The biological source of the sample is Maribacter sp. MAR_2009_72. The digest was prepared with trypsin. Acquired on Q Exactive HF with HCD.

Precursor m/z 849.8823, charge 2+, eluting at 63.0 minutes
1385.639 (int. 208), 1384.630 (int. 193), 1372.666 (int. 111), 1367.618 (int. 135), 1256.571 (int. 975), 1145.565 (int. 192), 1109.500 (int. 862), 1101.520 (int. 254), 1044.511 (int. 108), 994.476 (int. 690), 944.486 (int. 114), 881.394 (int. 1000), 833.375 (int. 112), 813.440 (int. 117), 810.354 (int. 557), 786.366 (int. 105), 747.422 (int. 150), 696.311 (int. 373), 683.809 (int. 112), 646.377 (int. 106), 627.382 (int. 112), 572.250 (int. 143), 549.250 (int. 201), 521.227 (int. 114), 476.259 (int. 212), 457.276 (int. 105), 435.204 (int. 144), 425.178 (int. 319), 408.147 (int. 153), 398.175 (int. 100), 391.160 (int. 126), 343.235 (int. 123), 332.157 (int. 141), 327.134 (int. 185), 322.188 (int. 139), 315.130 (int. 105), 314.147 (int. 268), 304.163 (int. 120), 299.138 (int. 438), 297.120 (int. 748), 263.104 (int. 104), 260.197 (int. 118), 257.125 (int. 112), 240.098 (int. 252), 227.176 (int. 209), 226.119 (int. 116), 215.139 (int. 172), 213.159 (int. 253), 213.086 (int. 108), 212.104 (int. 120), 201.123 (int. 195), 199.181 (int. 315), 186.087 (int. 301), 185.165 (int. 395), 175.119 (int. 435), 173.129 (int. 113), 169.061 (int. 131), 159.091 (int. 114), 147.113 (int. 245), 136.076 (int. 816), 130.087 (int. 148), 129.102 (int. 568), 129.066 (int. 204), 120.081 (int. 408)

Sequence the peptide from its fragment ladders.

The 2+ precursor ion, m/z 849.8823, has neutral mass 1697.750 Da.

In the y series, reading runs from the C-terminus and begins at water plus a proton (19.018):
y1 175.119: +156.101 = R
y2 304.163: +129.044 = E
y3 435.204: +131.041 = M
y4 549.250: +114.046 = N
y5 696.311: +147.061 = F
y6 810.354: +114.043 = N
y7 881.394: +71.040 = A
y8 994.476: +113.082 = L/I
y9 1109.500: +115.024 = D
y10 1256.571: +147.071 = F
y11 1384.630: +128.059 = Q
Beyond the last y ion, up to the whole peptide (MH+): 314.13 = tentatively Q + W, order unknown

What the steps support is <314.13>QFDLANFNMER; they leave the rest open. L = Leu or Ile.

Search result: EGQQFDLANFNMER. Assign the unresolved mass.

- EGQ: calculated 314.123, observed 314.13
The peptide's calculated mass is 1697.747 Da.

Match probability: 0.99
Matched peaks: {"175.119": "y1", "304.163": "y2", "435.204": "y3", "549.250": "y4", "696.311": "y5", "810.354": "y6", "881.394": "y7", "994.476": "y8", "1109.500": "y9", "1256.571": "y10", "1384.630": "y11", "315.130": "b3", "1367.618": "y11-NH3", "683.809": "y11-H2O(2+)", "169.061": "b2-H2O", "297.120": "b3-H2O", "425.178": "b4-H2O", "572.250": "b5-H2O", "186.087": "GQ internal", "257.125": "QQ internal", "263.104": "FD internal", "314.147": "GQQ internal", "391.160": "QFD internal", "120.081": "immonium F", "1385.639": "y11 13C"}